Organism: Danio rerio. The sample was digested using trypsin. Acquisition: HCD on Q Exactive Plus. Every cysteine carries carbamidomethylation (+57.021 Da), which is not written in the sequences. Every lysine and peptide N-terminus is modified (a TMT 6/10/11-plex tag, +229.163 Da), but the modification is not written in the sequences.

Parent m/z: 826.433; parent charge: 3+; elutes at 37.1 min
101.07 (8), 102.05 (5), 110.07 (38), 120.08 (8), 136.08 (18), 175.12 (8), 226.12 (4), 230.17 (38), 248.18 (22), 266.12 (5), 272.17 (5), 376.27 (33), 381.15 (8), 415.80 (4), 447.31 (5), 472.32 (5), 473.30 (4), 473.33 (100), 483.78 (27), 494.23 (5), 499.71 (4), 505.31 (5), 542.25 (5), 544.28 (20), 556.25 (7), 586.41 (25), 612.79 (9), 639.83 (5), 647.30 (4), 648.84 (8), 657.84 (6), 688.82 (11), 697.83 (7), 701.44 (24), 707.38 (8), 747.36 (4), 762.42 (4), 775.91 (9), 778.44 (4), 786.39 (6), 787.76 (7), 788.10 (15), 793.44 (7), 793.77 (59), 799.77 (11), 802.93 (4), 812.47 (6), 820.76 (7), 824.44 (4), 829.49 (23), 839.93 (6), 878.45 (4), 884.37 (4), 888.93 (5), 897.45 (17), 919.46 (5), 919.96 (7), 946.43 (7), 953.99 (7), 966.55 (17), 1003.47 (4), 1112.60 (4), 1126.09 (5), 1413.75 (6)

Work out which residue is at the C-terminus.
That is lysine (K).

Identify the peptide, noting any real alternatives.
SRS(+79.97)EDNLLSTVHQDIPK - probable; S(+79.97)RSEDNLLSTVHQDIPK - outside chance
The fragments leave the site open.

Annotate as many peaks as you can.
376.27 = y(1) | 473.33 = y(2) | 586.41 = y(3) | 701.44 = y(4) | 829.49 = y(5) | 966.55 = y(6) | 483.78 = y(6)(2+) | 473.30 = b(2) | 884.37 = b(5) | 499.71 = b(6)(2+) | 556.25 = b(7)(2+) | 612.79 = b(8)(2+) | 888.93 = b(13)(2+) | 946.43 = b(14)(2+) | 812.47 = y(5)-17 | 786.39 = b(5)-98 | 647.30 = b(9)-18(2+) | 657.84 = b(10)-98(2+) | 697.83 = b(10)-18(2+) | 1413.75 = b(11)-98 | 707.38 = b(11)-98(2+) | 747.36 = b(11)-18(2+) | 775.91 = b(12)-98(2+) | 839.93 = b(13)-98(2+) | 897.45 = b(14)-98(2+) | 953.99 = b(15)-98(2+) | 793.77 = parent-98(3+) | 820.76 = parent-17(3+) | 266.12 = internal-HQ | 381.15 = internal-HQD | 494.23 = internal-HQDI | 101.07 = Imm-Q | 102.05 = Imm-E | 110.07 = Imm-H | 230.17 = cleaved tag

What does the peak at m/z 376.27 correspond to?
The m/z 376.27 peak is y(1), meaning the last residue (K), charge 1+.

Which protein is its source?
Pleckstrin homology domain-containing family G member 5 isoform X1 (plekhg5b, A0AB32TGG0), residues 983 to 999.